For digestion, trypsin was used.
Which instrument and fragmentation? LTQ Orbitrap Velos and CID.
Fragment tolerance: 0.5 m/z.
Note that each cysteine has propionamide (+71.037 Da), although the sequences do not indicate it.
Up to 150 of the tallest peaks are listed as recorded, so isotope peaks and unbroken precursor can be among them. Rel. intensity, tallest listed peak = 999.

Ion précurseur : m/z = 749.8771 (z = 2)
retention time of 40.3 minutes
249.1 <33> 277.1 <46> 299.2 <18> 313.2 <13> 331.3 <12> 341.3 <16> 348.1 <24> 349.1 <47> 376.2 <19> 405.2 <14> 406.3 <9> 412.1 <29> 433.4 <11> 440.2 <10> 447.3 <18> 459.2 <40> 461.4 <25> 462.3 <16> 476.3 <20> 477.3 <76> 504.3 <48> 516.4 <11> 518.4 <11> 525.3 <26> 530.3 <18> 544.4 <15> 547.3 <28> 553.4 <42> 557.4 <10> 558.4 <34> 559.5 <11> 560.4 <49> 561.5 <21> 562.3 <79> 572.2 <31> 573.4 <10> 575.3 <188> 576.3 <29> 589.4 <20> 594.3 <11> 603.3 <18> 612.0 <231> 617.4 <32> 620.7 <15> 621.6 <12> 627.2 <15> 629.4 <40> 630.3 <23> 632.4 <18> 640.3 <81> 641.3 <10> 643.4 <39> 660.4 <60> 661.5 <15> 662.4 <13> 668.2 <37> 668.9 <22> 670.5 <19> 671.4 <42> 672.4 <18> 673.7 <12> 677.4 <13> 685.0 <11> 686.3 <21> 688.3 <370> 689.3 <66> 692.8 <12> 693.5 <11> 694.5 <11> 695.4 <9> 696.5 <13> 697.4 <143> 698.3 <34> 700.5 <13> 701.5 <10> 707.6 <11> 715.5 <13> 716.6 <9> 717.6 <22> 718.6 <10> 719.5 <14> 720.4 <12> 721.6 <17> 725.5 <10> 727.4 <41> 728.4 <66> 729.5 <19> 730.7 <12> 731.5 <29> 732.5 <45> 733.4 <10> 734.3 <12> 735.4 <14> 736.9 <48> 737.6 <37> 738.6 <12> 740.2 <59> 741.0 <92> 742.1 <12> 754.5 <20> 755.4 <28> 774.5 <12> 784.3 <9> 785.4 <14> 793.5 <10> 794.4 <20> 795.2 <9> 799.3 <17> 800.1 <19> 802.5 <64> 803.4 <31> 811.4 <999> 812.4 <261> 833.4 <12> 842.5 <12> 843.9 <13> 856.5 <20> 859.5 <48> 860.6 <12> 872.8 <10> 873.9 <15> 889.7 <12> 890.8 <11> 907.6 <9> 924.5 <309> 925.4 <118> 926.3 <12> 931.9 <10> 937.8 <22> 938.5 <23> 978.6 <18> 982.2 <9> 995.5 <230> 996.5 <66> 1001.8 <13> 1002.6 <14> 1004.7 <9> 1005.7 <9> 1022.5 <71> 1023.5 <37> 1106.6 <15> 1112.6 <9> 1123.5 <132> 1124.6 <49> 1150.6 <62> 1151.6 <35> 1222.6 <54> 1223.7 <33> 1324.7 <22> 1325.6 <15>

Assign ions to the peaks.
- a_2, 249.1
- b_2, 277.1
- y_2, 349.1
- y_3-H2O, 459.2
- y_3, 477.3
- b_4, 504.3
- a_5, 547.3
- b_5-NH3, 558.4
- b_5-NH3 isotope, 559.5
- y_10++, 562.3
- b_5, 575.3
- b_5 isotope, 576.3
- y_11++, 612.0
- y_4, 640.3
- y_4 isotope, 641.3
- a_6, 660.4
- b_6-NH3, 671.4
- b_6-NH3 isotope, 672.4
- b_6, 688.3
- b_6 isotope, 689.3
- y_5, 697.4
- y_5 isotope, 698.3
- b_7-H2O, 727.4
- b_7-NH3, 728.4
- b_7-NH3 isotope, 729.5
- precursor-H2O++, 741.0
- y_6, 754.5
- y_7-NH3, 794.4
- y_7-NH3 isotope, 795.2
- b_8, 802.5
- b_8 isotope, 803.4
- y_7, 811.4
- y_7 isotope, 812.4
- b_9, 859.5
- b_9 isotope, 860.6
- y_8, 924.5
- y_8 isotope, 925.4
- y_9, 995.5
- y_9 isotope, 996.5
- b_10, 1022.5
- b_10 isotope, 1023.5
- y_10, 1123.5
- y_10 isotope, 1124.6
- b_11, 1150.6
- b_11 isotope, 1151.6
- y_11, 1222.6
- y_11 isotope, 1223.7
- b_12, 1324.7
- b_12 isotope, 1325.6

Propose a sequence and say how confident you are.
YIVQAIGGGYQCR (secure, 99%)

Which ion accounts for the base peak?
The m/z 811.4 peak is y_7, meaning the last 7 residues (GGGYQCR), charge 1+.

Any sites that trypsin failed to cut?
Missed cleavages: none.